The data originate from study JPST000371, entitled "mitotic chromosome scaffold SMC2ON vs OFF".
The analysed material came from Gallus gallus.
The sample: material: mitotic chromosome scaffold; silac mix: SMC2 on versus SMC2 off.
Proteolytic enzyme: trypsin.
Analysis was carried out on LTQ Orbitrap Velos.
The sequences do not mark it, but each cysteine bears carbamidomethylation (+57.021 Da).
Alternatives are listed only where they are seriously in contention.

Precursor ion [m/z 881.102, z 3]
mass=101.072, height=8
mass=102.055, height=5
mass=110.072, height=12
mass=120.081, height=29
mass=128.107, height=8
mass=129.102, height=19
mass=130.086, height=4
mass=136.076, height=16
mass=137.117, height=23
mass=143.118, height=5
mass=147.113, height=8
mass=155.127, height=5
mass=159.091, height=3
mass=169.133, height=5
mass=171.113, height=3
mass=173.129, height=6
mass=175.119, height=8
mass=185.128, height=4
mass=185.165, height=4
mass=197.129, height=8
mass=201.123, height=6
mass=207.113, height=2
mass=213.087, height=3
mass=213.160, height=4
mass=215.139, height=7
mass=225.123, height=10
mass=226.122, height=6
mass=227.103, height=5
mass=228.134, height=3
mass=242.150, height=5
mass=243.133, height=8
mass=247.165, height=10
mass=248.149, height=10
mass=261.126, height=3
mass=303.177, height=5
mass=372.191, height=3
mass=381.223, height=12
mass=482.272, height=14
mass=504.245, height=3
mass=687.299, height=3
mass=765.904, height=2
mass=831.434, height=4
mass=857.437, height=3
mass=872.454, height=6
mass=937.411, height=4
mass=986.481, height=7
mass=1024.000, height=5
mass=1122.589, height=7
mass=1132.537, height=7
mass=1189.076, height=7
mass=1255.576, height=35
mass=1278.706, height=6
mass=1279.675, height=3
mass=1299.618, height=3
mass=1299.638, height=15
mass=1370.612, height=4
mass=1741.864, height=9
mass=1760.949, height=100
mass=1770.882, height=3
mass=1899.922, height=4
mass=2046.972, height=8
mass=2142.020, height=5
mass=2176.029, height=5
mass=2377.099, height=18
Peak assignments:
155.127  y1 +K[Label:13C(6)15N(2)]
381.223  y3 +PE
482.272  y4 +T
857.437  y7 +IFD
986.481  y8 +E
1122.589  y9 +K[Label:13C(6)15N(2)]
1278.706  y11 +GV
1770.882  y15
1899.922  y16 +E
2046.972  y17 +F
1024.000  y17 2+
2176.029  y18 +E
2377.099  y20 +NS
1189.076  y20 2+
137.117  y1-H2O
247.165  b2-H2O
248.149  b2-NH3
2142.020  b18-H2O
101.072  a1
102.055  imm. E
120.081  imm. F
Peptide matches:
  QK[Label:13C(6)15N(2)]NSEFEMDFVGVK[Label:13C(6)15N(2)]EIFDTPEK[Label:13C(6)15N(2)] [99%]
PTMs: a heavy SILAC label on K2, a heavy SILAC label on K14 and a heavy SILAC label on K22; Elemental formula: C99[13C]18H177N21[15N]6O39S; Theoretical neutral mass: 2640.2844 Da; Intensity explained: 34%; Backbone bonds with an ion: 12 of 21; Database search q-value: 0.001; Taxon: Gallus gallus; Observed mass: 2640.284 Da